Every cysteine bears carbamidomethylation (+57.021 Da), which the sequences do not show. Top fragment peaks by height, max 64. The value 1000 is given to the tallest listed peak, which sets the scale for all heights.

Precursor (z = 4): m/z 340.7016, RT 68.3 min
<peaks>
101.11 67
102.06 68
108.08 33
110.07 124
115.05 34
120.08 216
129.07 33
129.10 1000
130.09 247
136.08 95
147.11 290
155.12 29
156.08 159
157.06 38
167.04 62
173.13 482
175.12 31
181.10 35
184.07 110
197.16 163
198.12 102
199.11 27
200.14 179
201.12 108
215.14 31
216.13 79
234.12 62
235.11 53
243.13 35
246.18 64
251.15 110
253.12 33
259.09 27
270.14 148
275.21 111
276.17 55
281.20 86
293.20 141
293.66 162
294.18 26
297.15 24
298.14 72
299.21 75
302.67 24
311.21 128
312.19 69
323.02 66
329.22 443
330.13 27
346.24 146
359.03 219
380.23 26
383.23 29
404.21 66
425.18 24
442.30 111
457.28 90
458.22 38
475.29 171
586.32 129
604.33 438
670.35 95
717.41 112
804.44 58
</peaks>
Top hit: KSLLNSLEEAKK
Assignment confidence: very high
PTMs: none
Molecular formula: C59H106N16O20
Calculated mass: 1358.7769 Da
Precursor error: +0.3 ppm
Share of listed intensity explained: 54%
Bonds covered: 10 of 11
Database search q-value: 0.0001
Observed mass: 1358.777 Da
Stretches of unproven order: K1-S2
Peaks accounted for:
<peaks>
101.11 67 a1
102.06 68 Imm-E
108.08 33 none
110.07 124 none
115.05 34 none
120.08 216 none
129.07 33 none
129.10 1000 y1-H2O
130.09 247 y1-NH3
136.08 95 none
147.11 290 y1
155.12 29 none
156.08 159 none
157.06 38 none
167.04 62 none
173.13 482 none
175.12 31 none
181.10 35 none
184.07 110 none
197.16 163 none
198.12 102 b2-H2O
199.11 27 b2-NH3
200.14 179 none
201.12 108 none
215.14 31 none
216.13 79 b2
234.12 62 none
235.11 53 none
243.13 35 none
246.18 64 none
251.15 110 none
253.12 33 none
259.09 27 none
270.14 148 none
275.21 111 y2
276.17 55 none
281.20 86 none
293.20 141 none
293.66 162 y5-H2O++
294.18 26 none
297.15 24 none
298.14 72 none
299.21 75 none
302.67 24 y5++
311.21 128 b3-H2O
312.19 69 b3-NH3
323.02 66 none
329.22 443 b3
330.13 27 internal-EEA
346.24 146 y3
359.03 219 none
380.23 26 none
383.23 29 none
404.21 66 none
425.18 24 none
442.30 111 b4
457.28 90 y4-H2O
458.22 38 internal-EEAK
475.29 171 y4
586.32 129 y5-H2O
604.33 438 y5
670.35 95 none
717.41 112 y6
804.44 58 y7
</peaks>

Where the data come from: Protein cleavage by trypsin. Analysis was carried out on Q Exactive Plus.